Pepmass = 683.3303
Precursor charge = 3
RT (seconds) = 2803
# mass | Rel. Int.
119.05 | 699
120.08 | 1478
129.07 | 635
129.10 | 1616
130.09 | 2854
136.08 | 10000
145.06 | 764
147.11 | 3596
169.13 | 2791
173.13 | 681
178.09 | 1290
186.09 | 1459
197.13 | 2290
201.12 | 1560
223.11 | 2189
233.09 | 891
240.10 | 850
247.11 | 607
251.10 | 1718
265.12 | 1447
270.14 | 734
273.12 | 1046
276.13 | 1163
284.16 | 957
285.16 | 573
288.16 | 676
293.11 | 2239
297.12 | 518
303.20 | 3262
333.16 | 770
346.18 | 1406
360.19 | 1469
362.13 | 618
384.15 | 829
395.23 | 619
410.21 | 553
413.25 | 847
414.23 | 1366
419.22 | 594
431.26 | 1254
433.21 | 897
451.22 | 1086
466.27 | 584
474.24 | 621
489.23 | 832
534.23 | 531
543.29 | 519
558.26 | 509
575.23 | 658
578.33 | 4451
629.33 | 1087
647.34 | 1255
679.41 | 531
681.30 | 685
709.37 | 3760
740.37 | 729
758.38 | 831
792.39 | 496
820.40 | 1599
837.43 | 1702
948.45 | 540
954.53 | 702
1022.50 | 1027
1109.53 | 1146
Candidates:
1. YSLSPVYESGQQMFQGVK: confident, 99%
Calculated mass: 2046.9721 Da; Precursor mass error: -1.5 ppm; Intensity explained: 83%; Precursor neutral mass: 2046.969 Da; Residues whose order the peaks leave open: Y1-S2, L3-S4, P5-V6, Y7-E8, G10-Q11, G16-V17
Matched peaks: 136.08 = immonium Y, 578.33 = y5, 709.37 = y6, 147.11 = y1, 303.20 = y3, 130.09 = y1-17, 169.13 = PV-28 internal, 197.13 = PV internal, 293.11 = YE internal, 223.11 = a2, 251.10 = b2, 837.43 = y7, 129.10 = y1-18, 820.40 = y7-17, 201.12 = SL internal, 120.08 = immonium F, 360.19 = PVY internal, 186.09 = GQ internal, 265.12 = YE-28 internal, 346.18 = b3-18, 414.23 = y4-17, 647.34 = b6, 431.26 = y4, 276.13 = FQ internal, 1109.53 = y10, 629.33 = b6-18, 451.22 = b4, 273.12 = SGQ internal, 1022.50 = y9, 284.16 = SPV internal, 433.21 = b4-18, 233.09 = b2-18, 413.25 = y4-18, 489.23 = PVYE internal, 333.16 = FQG internal, 145.06 = SG internal, 270.14 = SLS-18 internal, 173.13 = SL-28 internal, 288.16 = SLS internal, 285.16 = QGV internal, 792.39 = b7-18

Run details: Sample: Homo sapiens. Fragmented by HCD.